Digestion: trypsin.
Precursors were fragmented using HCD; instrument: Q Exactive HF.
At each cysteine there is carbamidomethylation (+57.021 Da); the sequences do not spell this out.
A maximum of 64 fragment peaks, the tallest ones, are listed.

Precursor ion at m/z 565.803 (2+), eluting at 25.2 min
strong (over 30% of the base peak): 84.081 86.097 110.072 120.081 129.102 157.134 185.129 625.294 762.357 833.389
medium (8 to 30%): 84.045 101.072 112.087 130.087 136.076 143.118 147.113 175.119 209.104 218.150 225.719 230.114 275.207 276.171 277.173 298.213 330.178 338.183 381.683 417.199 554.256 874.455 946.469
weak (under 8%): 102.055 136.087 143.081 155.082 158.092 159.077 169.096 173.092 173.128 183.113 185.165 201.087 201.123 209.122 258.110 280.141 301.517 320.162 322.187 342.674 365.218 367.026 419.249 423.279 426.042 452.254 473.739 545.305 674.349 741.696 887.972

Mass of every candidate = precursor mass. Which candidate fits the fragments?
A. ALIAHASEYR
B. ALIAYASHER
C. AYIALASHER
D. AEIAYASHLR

Answer: A

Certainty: 99%
Ions assigned: 84.045 [Imm-E-H2O]; 86.097 [Imm-L/I]; 102.055 [Imm-E]; 110.072 [Imm-H]; 112.087 [Imm-R-NH3]; 136.076 [Imm-Y]; 157.134 [a2]; 158.092 [y1-NH3]; 159.077 [internal AS]; 175.119 [y1]; 185.129 [b2]; 209.104 [internal AH]; 280.141 [internal AHA]; 298.213 [b3]; 322.187 [internal IAH]; 338.183 [y2]; 381.683 [y6^2+]; 417.199 [y7^2+]; 473.739 [y8^2+]; 554.256 [y4]; 625.294 [y5]; 762.357 [y6]; 833.389 [y7]; 946.469 [y8]